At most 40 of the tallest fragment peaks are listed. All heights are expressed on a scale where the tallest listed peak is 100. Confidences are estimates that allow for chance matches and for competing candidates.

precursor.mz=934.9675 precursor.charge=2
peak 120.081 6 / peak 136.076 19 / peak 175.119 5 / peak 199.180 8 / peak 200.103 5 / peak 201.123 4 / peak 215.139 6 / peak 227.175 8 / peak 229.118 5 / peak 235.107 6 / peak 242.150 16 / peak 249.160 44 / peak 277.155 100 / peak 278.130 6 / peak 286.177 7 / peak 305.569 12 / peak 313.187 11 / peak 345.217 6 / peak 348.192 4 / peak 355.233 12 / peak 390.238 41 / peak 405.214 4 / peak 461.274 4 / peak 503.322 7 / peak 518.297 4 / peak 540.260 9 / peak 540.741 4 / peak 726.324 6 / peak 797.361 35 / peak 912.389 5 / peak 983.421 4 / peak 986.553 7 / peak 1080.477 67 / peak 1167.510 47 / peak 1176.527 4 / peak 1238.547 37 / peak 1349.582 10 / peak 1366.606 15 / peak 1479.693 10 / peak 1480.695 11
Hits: {"LYILQASPADAGEYVCR": "99%"}
Formula: C83H129N21O26S
Precursor mass error: +3.5 ppm
Backbone bonds with an ion: 13 of 16
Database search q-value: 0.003
Observed mass: 1867.920 Da
Peaks accounted for: 175.12 y1; 278.13 y2; 540.26 y4; 726.32 y6; 797.36 y7; 912.39 y8; 983.42 y9; 1080.48 y10; 540.74 y10^2; 1167.51 y11; 1238.55 y12; 1366.61 y13; 1479.69 y14; 277.16 b2; 390.24 b3; 503.32 b4; 1349.58 y13-NH3; 249.16 a2; 199.18 internal IL-CO; 200.10 internal QA; 227.18 internal IL; 242.15 internal LQ; 313.19 internal LQA; 355.23 internal ILQ; 518.30 internal YILQ; 136.08 imm Y; 1480.70 y14+i

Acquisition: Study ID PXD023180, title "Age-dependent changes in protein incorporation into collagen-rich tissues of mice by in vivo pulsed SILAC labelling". The biological source of the sample is Mus musculus. Protein cleavage by trypsin. For these spectra the fragmentation method was HCD.